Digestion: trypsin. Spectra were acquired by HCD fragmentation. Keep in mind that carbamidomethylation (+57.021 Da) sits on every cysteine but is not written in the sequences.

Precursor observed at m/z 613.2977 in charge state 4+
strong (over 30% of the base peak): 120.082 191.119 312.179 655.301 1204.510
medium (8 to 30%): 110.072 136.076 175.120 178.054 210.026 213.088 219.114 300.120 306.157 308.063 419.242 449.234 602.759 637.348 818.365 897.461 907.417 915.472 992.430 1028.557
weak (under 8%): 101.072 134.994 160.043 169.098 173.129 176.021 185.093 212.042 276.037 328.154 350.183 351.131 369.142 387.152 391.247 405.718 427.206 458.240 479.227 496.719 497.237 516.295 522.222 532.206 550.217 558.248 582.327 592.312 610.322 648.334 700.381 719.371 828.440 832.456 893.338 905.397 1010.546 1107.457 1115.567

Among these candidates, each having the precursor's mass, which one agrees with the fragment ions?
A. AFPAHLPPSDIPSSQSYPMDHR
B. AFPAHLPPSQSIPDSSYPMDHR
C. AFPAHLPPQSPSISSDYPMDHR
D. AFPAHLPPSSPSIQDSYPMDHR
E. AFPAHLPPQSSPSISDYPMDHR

Answer: B
b and y ions matched: 11 for A, 16 for B, 11 for C, 11 for D and 10 for E.

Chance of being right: 0.99
Ions assigned:
mz,ion
101.072,immonium Q
110.072,immonium H
120.082,immonium F
136.076,immonium Y
169.098,internal-PA
175.120,y1
185.093,internal-PS
191.119,a2
213.088,internal-PD
219.114,b2
300.120,internal-PDS
306.157,internal-PAH
312.179,y2
328.154,y5^2
387.152,internal-PDSS
419.242,internal-PAHL
427.206,y3
496.719,y8^2
497.237,internal-PPSQS
516.295,internal-PAHLP
550.217,internal-PDSSY
558.248,y4
602.759,y10^2
610.322,internal-PPSQSI
637.348,b6
655.301,y5
818.365,y6
905.397,y7
907.417,y16^2
992.430,y8
1107.457,y9
1115.567,b11-18
1204.510,y10